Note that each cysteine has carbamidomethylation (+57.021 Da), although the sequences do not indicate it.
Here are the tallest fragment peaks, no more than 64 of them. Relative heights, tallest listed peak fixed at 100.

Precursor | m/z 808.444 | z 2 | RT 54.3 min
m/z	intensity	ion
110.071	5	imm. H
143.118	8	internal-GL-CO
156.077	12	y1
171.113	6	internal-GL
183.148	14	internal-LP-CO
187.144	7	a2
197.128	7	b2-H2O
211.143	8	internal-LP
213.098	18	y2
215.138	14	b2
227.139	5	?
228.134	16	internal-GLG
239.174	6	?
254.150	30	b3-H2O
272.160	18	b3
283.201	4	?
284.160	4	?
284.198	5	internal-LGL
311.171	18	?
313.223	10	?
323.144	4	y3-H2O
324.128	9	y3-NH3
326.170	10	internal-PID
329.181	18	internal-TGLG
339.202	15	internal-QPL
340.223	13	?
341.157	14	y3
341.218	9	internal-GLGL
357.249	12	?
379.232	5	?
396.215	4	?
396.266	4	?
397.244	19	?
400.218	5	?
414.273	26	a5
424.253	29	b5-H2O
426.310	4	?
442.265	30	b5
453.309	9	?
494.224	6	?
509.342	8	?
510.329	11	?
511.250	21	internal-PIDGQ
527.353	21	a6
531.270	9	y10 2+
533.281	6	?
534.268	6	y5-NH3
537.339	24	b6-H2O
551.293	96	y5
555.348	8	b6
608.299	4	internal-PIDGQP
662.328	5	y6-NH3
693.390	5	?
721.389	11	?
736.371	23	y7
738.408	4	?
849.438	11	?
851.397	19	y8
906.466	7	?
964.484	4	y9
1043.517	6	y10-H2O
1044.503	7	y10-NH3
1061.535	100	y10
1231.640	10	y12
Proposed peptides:
  LTGLGLPIDGQPLQGH (prob. 0.99)
Modified residues: none | Molecular formula: C72H118N20O22 | Monoisotopic mass: 1614.8730 Da | Cleavages seen: 12 of 15 | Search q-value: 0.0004 | Observed mass: 1614.873 Da | Termini: one end was not made by the enzyme | Order not shown by the fragments: L1-T2, G10-Q11, P12-L13

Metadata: The digesting enzyme was trypsin. MS2 spectra: HCD, acquired on Q Exactive.